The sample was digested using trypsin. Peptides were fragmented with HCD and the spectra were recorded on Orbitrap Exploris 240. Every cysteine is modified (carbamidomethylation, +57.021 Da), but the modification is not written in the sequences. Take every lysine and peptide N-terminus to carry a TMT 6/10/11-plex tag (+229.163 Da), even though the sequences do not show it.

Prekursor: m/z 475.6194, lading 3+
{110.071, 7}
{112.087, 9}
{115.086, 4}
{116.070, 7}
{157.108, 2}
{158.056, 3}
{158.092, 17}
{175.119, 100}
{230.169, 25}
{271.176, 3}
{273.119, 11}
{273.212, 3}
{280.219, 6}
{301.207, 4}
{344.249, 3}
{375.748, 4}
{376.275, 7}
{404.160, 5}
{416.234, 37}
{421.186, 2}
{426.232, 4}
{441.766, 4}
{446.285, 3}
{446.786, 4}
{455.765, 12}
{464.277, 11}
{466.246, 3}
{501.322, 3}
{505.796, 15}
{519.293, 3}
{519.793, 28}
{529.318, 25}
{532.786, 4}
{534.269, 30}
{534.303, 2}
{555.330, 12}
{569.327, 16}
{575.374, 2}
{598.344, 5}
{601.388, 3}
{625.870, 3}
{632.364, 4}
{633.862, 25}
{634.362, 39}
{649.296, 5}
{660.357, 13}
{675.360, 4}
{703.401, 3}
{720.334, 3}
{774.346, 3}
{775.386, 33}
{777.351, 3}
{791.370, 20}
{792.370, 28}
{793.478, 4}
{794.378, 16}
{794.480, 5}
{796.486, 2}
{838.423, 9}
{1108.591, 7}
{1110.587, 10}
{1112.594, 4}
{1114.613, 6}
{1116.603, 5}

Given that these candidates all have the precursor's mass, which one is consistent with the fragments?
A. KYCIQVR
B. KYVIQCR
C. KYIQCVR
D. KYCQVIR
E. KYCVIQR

Pick D, KYCQVIR. Count the b and y ions that match: 6 for A, 5 for B, 5 for C, 8 for D and 6 for E.

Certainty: 0.99
Identified fragments: 175.119 y1 +R, 675.360 y5, 838.423 y6 +Y, 375.748 b2++ +KY, 455.765 b3++ +C, 519.793 b4++ +Q, 569.327 b5++ +V, 625.870 b6++ +I, 157.108 y1-H2O, 158.092 y1-NH3, 271.176 y2-NH3, 112.087 imm. R-NH3, 230.169 cleaved tag